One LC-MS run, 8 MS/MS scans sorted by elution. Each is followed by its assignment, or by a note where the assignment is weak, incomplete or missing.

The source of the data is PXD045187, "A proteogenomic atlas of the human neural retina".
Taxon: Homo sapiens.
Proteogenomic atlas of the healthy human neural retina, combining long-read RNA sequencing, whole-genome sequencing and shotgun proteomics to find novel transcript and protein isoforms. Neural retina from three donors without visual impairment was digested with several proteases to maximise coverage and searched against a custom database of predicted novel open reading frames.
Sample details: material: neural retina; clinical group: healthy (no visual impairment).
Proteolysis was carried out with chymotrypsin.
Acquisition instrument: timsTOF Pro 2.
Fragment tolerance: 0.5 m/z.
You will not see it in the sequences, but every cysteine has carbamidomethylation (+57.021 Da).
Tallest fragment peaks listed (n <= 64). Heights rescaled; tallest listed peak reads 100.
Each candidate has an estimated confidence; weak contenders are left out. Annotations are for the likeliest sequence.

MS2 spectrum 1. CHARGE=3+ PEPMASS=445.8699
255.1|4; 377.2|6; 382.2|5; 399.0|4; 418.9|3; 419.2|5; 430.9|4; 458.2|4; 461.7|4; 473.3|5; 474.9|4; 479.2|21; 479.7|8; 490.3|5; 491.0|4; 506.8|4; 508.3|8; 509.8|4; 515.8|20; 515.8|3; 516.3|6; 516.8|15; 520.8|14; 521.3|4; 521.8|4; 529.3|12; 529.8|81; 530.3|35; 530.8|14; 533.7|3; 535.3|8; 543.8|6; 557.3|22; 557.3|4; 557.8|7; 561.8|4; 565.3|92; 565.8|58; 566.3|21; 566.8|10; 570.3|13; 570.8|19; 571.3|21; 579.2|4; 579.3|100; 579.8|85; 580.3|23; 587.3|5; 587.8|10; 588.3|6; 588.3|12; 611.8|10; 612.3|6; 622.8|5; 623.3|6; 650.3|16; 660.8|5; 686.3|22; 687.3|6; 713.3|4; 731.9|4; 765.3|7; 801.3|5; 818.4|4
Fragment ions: 535.3 = y4, 650.3 = y5 +D, 765.3 = y6 +D, 533.7 = y9^2 +EGD, 611.8 = y10^2 +R, 571.3 = b5, 686.3 = b6 +D, 801.3 = b7 +D, 479.2 = b8^2 +R, 529.8 = b9^2 +T, 579.3 = b10^2 +V, 520.8 = b9-18^2, 570.3 = b10-18^2, 687.3 = b6 M+1
Suggested sequence: IREGDDDRTVC (prob. 99%)
Modified residues: only the fixed ones | Calculated mass: 1334.5885 Da | Bonds covered: 8 of 10 | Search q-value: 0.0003 | Species: Homo sapiens | Measured neutral mass: 1334.588 Da

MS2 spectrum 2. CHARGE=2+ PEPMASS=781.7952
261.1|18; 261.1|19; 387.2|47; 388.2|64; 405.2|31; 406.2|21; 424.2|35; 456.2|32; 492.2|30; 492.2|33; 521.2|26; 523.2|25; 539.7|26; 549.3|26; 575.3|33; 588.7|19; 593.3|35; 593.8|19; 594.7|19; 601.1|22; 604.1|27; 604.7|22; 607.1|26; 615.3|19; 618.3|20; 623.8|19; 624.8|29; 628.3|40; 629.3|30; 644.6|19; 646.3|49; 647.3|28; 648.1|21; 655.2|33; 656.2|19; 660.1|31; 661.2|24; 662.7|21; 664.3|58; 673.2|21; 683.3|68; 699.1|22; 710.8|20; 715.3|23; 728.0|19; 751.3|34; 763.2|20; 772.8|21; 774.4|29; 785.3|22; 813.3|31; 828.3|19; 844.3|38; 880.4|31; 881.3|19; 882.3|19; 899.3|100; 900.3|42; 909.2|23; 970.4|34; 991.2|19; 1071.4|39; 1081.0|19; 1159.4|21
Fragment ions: 683.3 = y5, 899.3 = y7 +SE, 970.4 = y8 +A, 1071.4 = y9 +T, 405.2 = b4, 492.2 = b5 +S, 593.3 = b6 +T, 664.3 = b7 +A, 751.3 = b8 +S, 880.4 = b9 +E, 261.1 = y2-18, 882.3 = y7-17, 387.2 = b4-18, 575.3 = b6-18, 646.3 = b7-18, 772.8 = precursor-18^2, 647.3 = b7-18 M+1, 900.3 = y7 M+1
Suggested sequence: SSTESTASEM[+15.9949]QEEM (prob. 80%) / SSTESTASEMQEEM[+15.9949] (prob. 10%)
Species: Homo sapiens | Measured neutral mass: 1561.576 Da

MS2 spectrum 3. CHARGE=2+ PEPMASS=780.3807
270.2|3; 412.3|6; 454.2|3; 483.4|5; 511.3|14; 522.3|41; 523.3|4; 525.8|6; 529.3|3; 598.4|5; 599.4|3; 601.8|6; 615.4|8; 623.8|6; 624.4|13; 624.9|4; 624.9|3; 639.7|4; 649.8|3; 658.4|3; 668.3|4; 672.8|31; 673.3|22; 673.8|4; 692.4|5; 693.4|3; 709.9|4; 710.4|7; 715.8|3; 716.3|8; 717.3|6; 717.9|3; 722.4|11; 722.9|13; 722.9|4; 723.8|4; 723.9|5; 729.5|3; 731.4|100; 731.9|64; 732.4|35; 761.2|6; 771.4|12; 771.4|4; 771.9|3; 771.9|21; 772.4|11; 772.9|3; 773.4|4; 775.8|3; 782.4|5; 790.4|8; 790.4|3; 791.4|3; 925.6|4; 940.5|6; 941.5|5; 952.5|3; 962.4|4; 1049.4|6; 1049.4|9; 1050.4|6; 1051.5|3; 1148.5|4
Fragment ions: 522.3 = y4, 790.4 = y6 +TS[+79.9663], 962.4 = y8 +GD, 1049.4 = y9 +S, 1148.5 = y10 +V, 672.8 = y12^2 +PV, 716.3 = y13^2 +S, 412.3 = b4, 511.3 = b5 +V, 598.4 = b6 +S, 692.4 = y6-98, 940.5 = b10-98, 483.4 = a5, 731.4 = precursor-98^2, 771.4 = precursor-18^2, 523.3 = y4 M+1
Suggested sequence: KSPVVSGDTS[+79.9663]PRHL (prob. 95%)
Modified residues: phosphorylation on S10 | Calculated mass: 1558.7505 Da | Bonds covered: 7 of 13 | Species: Homo sapiens | Measured neutral mass: 1558.747 Da

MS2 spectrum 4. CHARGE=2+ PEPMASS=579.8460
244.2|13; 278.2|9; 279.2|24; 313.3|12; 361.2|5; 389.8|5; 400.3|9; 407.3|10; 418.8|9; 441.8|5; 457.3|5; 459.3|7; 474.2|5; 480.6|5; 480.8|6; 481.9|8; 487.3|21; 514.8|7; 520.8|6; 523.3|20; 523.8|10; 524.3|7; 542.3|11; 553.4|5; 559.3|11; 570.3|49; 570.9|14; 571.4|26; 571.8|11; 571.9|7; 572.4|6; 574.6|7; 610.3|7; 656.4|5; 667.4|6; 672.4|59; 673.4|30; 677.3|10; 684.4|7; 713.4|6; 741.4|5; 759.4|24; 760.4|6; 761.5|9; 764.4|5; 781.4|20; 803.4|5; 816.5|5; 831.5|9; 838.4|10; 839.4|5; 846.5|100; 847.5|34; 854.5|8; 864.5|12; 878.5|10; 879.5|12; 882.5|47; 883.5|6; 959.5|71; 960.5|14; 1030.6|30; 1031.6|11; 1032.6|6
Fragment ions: 474.2 = y4, 672.4 = y6 +PT, 759.4 = y7 +S, 846.5 = y8 +S, 959.5 = y9 +I, 1030.6 = y10 +A, 313.3 = b3 +KAI, 400.3 = b4 +S, 487.3 = b5 +S, 244.2 = b5^2, 457.3 = y4-17, 741.4 = y7-18, 667.4 = b7-18, 854.5 = b9-17, 459.3 = a5, 570.9 = precursor-18^2, 673.4 = y6 M+1, 760.4 = y7 M+1, 847.5 = y8 M+1, 960.5 = y9 M+1, 1031.6 = y10 M+1
Suggested sequence: KAISSPTVSRL (prob. 99%)
Modified residues: none | Calculated mass: 1157.6768 Da | Bonds covered: 6 of 10 | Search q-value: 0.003 | Species: Homo sapiens | Measured neutral mass: 1157.677 Da

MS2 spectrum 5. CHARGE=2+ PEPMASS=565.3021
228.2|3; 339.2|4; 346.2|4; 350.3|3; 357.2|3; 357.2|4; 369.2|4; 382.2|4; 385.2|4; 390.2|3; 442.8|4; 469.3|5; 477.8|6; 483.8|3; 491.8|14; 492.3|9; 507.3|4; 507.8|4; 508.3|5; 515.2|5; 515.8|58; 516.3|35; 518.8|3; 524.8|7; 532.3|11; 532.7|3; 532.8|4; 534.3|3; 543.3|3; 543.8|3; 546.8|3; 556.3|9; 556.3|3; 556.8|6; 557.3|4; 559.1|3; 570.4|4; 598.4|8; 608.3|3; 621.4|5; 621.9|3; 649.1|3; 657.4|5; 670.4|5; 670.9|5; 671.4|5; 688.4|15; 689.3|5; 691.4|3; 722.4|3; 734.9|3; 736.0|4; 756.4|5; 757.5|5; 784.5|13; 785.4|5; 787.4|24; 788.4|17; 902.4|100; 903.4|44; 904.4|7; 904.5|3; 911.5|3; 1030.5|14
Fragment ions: 346.2 = y3 +PTE, 532.3 = y4 +W, 688.4 = y5 +R, 787.4 = y6 +V, 902.4 = y7 +D, 1030.5 = y8 +K, 515.8 = y8^2, 228.2 = b2 +VK, 598.4 = b5 +DVR, 784.5 = b6 +W, 491.8 = b8^2 +PT, 670.4 = y5-18, 570.4 = a5, 556.3 = precursor-18^2, 689.3 = y5 M+1, 785.4 = b6 M+1, 903.4 = y7 M+1
Suggested sequence: VKDVRWPTE (prob. 99%)
Modified residues: none | Calculated mass: 1128.5928 Da | Bonds covered: 7 of 8 | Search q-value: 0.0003 | Species: Homo sapiens | Measured neutral mass: 1128.590 Da

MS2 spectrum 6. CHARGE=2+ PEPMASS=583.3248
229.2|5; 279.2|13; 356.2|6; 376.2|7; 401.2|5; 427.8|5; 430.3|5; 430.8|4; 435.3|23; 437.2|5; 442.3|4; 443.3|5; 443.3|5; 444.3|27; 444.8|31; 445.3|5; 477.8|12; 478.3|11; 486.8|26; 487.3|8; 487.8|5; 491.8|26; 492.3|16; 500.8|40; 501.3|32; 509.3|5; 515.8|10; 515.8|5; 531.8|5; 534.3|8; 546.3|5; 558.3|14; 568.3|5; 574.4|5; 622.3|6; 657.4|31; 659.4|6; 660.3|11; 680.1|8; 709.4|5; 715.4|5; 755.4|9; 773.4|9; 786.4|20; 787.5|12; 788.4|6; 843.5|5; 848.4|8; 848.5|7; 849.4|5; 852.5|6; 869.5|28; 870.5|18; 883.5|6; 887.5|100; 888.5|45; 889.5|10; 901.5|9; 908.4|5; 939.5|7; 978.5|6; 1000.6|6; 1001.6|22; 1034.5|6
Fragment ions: 279.2 = y2 +IF, 509.3 = y4 +ET, 356.2 = b3 +VKK, 443.3 = b4 +S, 558.3 = b5 +D, 657.4 = b6 +V, 786.4 = b7 +E, 887.5 = b8 +T, 444.3 = b8^2, 1000.6 = b9 +I, 500.8 = b9^2, 869.5 = b8-18, 574.4 = precursor-18^2, 787.5 = b7 M+1, 888.5 = b8 M+1
Suggested sequence: VKKSDVETIF (prob. 99%)
Modified residues: none | Calculated mass: 1164.6390 Da | Bonds covered: 7 of 9 | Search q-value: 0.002 | Species: Homo sapiens | Measured neutral mass: 1164.635 Da

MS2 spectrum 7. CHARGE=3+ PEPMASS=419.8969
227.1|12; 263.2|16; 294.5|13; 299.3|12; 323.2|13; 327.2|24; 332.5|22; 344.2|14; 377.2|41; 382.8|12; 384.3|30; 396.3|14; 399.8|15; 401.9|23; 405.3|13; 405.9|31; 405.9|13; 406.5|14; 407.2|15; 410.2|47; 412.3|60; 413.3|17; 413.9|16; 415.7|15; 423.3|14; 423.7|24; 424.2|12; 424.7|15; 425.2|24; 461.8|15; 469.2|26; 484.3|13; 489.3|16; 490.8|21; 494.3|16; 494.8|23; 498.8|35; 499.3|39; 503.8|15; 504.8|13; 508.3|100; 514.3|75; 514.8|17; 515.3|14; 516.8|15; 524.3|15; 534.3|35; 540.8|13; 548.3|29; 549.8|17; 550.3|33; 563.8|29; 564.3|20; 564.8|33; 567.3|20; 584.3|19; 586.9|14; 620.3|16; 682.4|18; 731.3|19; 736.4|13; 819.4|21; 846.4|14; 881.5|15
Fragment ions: 263.2 = y2 +PF, 377.2 = y3 +N, 620.3 = y5 +DK, 846.4 = y7 +PE, 423.7 = y7^2, 299.3 = b3 +LKG, 412.3 = b4 +I, 881.5 = b8, 413.3 = b4 M+1
Suggested sequence: LKGIPEDKNPF (prob. 99%)
Modified residues: none | Calculated mass: 1256.6765 Da | Bonds covered: 5 of 10 | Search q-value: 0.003 | Species: Homo sapiens | Measured neutral mass: 1256.669 Da

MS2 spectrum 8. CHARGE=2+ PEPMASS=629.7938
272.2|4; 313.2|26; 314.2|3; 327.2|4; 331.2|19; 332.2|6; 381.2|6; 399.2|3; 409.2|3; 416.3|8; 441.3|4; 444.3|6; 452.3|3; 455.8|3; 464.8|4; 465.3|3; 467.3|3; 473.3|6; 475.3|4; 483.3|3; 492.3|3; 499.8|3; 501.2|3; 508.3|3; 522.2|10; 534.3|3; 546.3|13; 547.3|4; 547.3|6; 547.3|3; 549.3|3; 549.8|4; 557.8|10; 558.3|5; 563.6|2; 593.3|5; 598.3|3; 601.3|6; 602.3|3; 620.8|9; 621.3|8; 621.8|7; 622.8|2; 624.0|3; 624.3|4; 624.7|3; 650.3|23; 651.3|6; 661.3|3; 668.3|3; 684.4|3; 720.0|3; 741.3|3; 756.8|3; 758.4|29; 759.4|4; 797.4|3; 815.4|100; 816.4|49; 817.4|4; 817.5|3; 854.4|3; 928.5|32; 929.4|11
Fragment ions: 409.2 = y3 +DKF, 546.3 = y4 +H, 661.3 = y5 +D, 758.4 = y6 +P, 815.4 = y7 +G, 928.5 = y8 +I, 557.8 = y9^2 +W, 331.2 = b3 +GSW, 444.3 = b4 +I, 501.2 = b5 +G, 598.3 = b6 +P, 741.3 = y6-17, 797.4 = y7-18, 313.2 = b3-18, 483.3 = b5-18, 416.3 = a4, 473.3 = a5, 620.8 = precursor-18^2, 547.3 = y4 M+1, 759.4 = y6 M+1, 816.4 = y7 M+1, 929.4 = y8 M+1
Suggested sequence: GSWIGPDHDKF (prob. 99%)
Modified residues: none | Calculated mass: 1257.5778 Da | Bonds covered: 7 of 10 | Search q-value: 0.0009 | Species: Homo sapiens | Measured neutral mass: 1257.573 Da